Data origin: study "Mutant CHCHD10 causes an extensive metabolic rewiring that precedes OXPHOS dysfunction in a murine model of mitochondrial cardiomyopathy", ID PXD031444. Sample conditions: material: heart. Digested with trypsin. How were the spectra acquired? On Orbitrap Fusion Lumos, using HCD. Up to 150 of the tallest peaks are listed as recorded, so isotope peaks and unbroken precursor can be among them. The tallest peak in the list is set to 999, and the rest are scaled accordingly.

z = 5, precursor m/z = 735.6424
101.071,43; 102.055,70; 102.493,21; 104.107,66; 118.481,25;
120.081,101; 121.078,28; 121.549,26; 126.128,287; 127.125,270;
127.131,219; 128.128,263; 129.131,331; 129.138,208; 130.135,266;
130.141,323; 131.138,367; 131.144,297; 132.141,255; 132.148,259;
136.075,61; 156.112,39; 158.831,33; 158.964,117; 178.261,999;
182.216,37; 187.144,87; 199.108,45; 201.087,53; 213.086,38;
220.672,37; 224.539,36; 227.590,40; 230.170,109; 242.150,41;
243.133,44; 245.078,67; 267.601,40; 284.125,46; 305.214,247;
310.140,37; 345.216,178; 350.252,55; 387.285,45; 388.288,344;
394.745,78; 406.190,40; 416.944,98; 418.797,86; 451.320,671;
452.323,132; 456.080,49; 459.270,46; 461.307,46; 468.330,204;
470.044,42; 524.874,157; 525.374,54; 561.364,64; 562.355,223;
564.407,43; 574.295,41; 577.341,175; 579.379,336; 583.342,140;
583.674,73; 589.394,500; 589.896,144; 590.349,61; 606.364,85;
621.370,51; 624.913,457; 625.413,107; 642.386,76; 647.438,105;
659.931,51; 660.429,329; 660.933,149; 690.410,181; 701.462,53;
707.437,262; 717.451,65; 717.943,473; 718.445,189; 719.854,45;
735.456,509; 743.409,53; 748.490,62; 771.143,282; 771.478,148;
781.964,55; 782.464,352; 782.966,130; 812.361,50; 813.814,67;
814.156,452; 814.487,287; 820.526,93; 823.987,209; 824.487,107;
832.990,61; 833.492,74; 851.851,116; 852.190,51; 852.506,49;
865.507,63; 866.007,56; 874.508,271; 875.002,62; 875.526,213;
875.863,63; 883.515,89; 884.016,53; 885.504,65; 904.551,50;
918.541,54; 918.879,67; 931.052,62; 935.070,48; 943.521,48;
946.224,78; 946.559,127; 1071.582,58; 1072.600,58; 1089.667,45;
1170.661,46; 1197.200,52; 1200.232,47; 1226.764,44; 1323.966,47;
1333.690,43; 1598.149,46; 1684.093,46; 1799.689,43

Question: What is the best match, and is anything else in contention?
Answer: {"(tmtpro)-K(tmtpro)VVLEAADETTLK(tmtpro)ELAETLQQK(tmtpro)": "99%"}

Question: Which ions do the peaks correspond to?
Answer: 101.071 (imm(Q)); 102.055 (imm(E)); 126.128 (tag reporter); 127.125 (tag reporter); 127.131 (tag reporter); 128.128 (tag reporter); 129.131 (tag reporter); 129.138 (tag reporter); 130.135 (tag reporter); 130.141 (tag reporter); 131.138 (tag reporter); 131.144 (tag reporter); 132.141 (tag reporter); 132.148 (tag reporter); 201.087 (int. EA); 242.150 (int. LQ); 243.133 (int. LE); 245.078 (int. DE); 305.214 (intact tag); 418.797 (b2++); 451.320 (y1); 452.323 (y1 M+1); 468.330 (b3++); 524.874 (b4++); 525.374 (b4++ M+1); 561.364 (y2-H2O); 562.355 (y2-NH3); 579.379 (y2); 589.394 (b5++); 589.896 (b5++ M+1); 624.913 (b6++); 625.413 (b6++ M+1); 647.438 (int. TLK(tmtpro)); 660.429 (b7++); 660.933 (b7++ M+1); 690.410 (y3-NH3); 707.437 (y3); 717.943 (b8++); 718.445 (b8++ M+1); 748.490 (int. TTLK(tmtpro)); 771.143 (b13+++); 771.478 (b13+++ M+1); 782.464 (b9++); 782.966 (b9++ M+1); 814.156 (b14+++); 814.487 (b14+++ M+1); 820.526 (y4); 823.987 (b10-H2O++); 824.487 (b10-H2O++ M+1); 832.990 (b10++); 833.492 (b10++ M+1); 851.851 (b15+++); 852.190 (b15+++ M+1); 874.508 (b11-H2O++); 875.002 (b11-H2O++ M+1); 875.526 (b16+++); 875.863 (b16+++ M+1); 883.515 (b11++); 884.016 (b11++ M+1); 904.551 (y5-NH3); 918.541 (b17+++); 918.879 (b17+++ M+1); 931.052 (b12-H2O++)

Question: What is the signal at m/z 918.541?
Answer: The signal at m/z 918.541 is annotated b17+++: the first 17 residues (KVVLEAADETTLKELAE), charge 3+.

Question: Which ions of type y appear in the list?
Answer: y1, y2, y3 and y4.